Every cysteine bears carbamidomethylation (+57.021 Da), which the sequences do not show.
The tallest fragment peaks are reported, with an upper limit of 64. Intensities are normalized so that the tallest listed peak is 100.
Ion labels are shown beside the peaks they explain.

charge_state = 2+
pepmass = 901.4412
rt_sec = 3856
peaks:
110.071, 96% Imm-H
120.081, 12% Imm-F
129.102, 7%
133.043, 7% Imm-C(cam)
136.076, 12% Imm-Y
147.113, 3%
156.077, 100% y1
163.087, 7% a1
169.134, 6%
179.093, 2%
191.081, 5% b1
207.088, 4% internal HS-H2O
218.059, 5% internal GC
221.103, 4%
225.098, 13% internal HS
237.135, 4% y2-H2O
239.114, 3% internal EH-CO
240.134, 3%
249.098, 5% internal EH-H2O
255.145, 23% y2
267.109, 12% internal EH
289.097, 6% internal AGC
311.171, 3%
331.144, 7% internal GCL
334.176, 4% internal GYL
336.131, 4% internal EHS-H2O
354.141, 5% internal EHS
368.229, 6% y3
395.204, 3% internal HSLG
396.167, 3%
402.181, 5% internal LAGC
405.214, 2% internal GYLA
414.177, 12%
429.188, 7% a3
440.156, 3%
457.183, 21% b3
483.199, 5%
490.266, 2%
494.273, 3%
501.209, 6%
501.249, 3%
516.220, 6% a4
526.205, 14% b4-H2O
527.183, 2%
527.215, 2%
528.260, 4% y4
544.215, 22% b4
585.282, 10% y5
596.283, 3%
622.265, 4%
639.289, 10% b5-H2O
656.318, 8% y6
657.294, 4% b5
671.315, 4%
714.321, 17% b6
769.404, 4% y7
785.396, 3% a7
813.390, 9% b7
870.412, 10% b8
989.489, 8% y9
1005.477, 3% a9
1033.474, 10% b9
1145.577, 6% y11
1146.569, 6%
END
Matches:
1. (carb)-FEHSLGVGYLAGCLVH (0.99)
PTMs: carbamylation on the N-terminus | Formula: C81H120N22O23S | Calculated monoisotopic mass: 1800.8617 Da | Error: +3.4 ppm | Bond coverage: 14 of 15 | Stretches of unproven order: E2-H3

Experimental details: Sample species: Homo sapiens. Recorded for this sample: clinical group: histologically normal; time: adult; material: CD4+ T cells; extract: basic reversed-phase peptide fractionation; method: basic reversed-phase fractionation, LTQ Orbitrap Velos; fraction: 01. Fragmentation used: HCD.